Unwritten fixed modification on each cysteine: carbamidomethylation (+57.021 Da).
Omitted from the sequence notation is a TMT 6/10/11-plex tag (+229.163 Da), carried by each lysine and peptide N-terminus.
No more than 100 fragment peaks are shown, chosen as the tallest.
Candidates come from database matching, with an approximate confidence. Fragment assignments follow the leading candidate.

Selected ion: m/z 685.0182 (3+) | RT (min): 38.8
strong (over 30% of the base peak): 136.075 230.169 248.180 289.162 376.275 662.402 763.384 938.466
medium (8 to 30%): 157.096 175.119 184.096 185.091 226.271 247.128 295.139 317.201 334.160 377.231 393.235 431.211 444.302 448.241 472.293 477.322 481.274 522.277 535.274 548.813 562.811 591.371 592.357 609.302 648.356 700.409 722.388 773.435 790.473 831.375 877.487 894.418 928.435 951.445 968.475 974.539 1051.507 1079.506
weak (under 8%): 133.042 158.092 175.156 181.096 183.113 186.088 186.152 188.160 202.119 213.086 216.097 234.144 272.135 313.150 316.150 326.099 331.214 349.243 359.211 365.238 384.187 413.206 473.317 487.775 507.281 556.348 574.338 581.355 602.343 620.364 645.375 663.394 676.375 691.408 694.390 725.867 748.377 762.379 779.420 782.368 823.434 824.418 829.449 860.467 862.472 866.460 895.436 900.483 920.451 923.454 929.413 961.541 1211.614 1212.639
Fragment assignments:
763.384,b5
230.169,tag ion
376.275,y1
662.402,y4
591.371,y3
951.445,b7
1079.506,b8
477.322,y2
974.539,y7
894.418,b6
535.274,b3
648.356,b4
877.487,y6
1051.507,a8
448.241,b2
295.139,internal QPS-H2O
773.435,y5-NH3
317.201,b1
574.338,y3-NH3
316.150,internal SLD
645.375,y4-NH3
860.467,y6-NH3
487.775,y7^2
313.150,internal QPS
620.364,a4
384.187,internal PSQA
507.281,a3
923.454,a7
Shortlist:
1. SMSLDMGQPSQANTK: firm
Modified residues: only the fixed ones
Theoretical neutral mass: 2052.0386 Da
Precursor mass error: -2.8 ppm
Intensity explained: 41%
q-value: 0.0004
Observed mass: 2052.033 Da
Order not fixed by the main ion series: S10-Q11

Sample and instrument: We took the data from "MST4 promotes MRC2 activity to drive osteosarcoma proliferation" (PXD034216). Sample origin: Homo sapiens. Proteins were subjected to digestion with trypsin. The measurements used Orbitrap Fusion as the mass spectrometer and HCD for fragmentation.